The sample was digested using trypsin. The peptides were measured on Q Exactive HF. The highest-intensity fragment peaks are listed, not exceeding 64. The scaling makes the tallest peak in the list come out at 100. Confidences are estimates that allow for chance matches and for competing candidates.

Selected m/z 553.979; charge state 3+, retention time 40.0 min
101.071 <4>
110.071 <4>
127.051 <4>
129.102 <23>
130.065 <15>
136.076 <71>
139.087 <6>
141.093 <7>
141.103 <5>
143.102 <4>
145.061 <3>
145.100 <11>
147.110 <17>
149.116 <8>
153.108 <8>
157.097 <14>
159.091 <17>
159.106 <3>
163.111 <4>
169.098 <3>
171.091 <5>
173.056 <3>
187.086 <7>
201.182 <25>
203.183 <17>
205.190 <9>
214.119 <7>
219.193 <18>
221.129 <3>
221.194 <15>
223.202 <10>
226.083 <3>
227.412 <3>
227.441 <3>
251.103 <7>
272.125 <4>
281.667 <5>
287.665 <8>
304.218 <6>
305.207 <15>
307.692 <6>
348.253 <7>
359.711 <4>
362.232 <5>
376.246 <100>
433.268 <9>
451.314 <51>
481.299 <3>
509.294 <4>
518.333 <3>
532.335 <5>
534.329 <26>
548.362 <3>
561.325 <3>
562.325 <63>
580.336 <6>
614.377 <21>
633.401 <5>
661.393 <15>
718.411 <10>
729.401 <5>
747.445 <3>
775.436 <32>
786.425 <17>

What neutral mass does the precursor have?
It is 1658.915 Da, since (m/z − 1.00728) × 3 gives that value.

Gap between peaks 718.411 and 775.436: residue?
The gap amounts to 57.025; the matching residue is glycine (G) at residue mass 57.021.

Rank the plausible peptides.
{"(itraq8)-AWVGGVGDYK(itraq8)": "very high, 99%"}

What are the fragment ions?
451.314 = y_1; 614.377 = y_2; 307.692 = y_2++; 729.401 = y_3; 786.425 = y_4; 376.246 = b_1; 562.325 = b_2; 661.393 = b_3; 718.411 = b_4; 775.436 = b_5; 348.253 = a_1; 534.329 = a_2; 633.401 = a_3; 747.445 = a_5; 129.102 = internal VG-CO; 145.061 = internal GD-CO; 157.097 = internal VG; 173.056 = internal GD; 214.119 = internal VGG; 272.125 = internal VGD; 136.076 = Y immonium; 159.091 = W immonium

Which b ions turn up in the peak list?
b1, b2, b3, b4 and b5.

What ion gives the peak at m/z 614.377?
At m/z 614.377: y_2, corresponding to the last 2 residues (YK), charge 1+.